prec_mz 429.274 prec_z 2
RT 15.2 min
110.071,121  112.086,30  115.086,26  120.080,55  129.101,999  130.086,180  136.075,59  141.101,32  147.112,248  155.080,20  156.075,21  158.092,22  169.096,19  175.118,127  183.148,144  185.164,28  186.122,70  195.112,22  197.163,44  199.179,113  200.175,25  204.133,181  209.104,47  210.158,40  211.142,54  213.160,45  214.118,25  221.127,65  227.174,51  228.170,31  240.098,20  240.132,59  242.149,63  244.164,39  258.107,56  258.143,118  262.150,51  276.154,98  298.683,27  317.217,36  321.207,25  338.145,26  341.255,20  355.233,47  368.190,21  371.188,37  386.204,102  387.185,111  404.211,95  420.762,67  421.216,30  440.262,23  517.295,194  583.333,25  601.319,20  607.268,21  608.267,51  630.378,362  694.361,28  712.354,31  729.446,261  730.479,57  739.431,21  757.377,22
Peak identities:
147.112,y1
276.154,y2
404.211,y3
517.295,y4
630.378,y5
729.446,y6
228.170,b2
341.255,b3
129.101,y1-H2O
130.086,y1-NH3
258.143,y2-H2O
386.204,y3-H2O
387.185,y3-NH3
210.158,b2-H2O
211.142,b2-NH3
200.175,a2
420.762,prec-NH3++
355.233,int. ILQ
371.188,int. LQE
Candidate sequences: {"KVILQEK": "low", "KVLIQEK": "low"}
Observed mass: 856.533 Da

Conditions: Peptides were generated by digestion with trypsin. Spectra were acquired by HCD fragmentation; the instrument was Orbitrap Exploris 480.